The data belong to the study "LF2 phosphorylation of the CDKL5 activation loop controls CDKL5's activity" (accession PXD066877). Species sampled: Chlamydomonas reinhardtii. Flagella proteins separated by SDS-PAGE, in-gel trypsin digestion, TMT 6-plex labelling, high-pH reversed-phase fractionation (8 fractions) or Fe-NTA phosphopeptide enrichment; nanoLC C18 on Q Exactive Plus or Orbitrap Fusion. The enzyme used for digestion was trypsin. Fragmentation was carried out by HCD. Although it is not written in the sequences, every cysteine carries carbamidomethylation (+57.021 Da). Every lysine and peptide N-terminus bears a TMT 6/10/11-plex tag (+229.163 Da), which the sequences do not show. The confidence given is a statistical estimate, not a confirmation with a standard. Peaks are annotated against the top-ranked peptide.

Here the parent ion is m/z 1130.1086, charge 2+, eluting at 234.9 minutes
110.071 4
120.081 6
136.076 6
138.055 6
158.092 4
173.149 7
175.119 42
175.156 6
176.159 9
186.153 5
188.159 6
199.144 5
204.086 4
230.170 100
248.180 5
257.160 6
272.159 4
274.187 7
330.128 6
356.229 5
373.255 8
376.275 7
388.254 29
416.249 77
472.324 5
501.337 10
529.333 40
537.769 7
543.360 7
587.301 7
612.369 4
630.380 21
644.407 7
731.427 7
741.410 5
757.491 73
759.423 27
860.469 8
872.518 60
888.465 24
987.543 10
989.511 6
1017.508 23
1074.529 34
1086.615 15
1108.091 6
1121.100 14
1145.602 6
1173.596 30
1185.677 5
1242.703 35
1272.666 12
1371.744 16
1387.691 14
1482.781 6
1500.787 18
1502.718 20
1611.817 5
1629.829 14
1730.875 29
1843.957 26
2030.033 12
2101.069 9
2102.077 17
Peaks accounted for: {"y1": 175.119, "y2": 274.187, "y3": 373.255, "y4": 472.324, "y5": 543.360, "y6": 644.407, "y7": 757.491, "y8": 872.518, "y9": 987.543, "y10": 1086.615, "y11": 1185.677, "y12": 1242.703, "y13": 1371.744, "y14": 1500.787, "y15": 1629.829, "y16": 1730.875, "y17": 1843.957, "b1": 416.249, "b2": 529.333, "b3": 630.380, "b4": 759.423, "b5": 888.465, "b6": 1017.508, "b7": 1074.529, "b8": 1173.596, "b9": 1272.666, "b10": 1387.691, "b11": 1502.718, "y1-NH3": 158.092, "y2-NH3": 257.160, "y3-NH3": 356.229, "y14-H2O": 1482.781, "y15-H2O": 1611.817, "b3-H2O": 612.369, "b4-H2O": 741.410, "a1": 388.254, "a2": 501.337, "a4": 731.427, "a5": 860.469, "a6": 989.511, "a8": 1145.602, "prec-H2O(2+)": 1121.100, "internal VV": 199.144, "internal TAV": 272.159, "internal VDD": 330.128, "tag ion": 230.170}
Interpretation: WLTEEEGVVDDITAVVVR
How sure: very high
Mods: only the fixed ones; Error: +1.3 ppm; Bond coverage: 17 of 17; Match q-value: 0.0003; Taxon: Chlamydomonas reinhardtii; Stretches of unproven order: none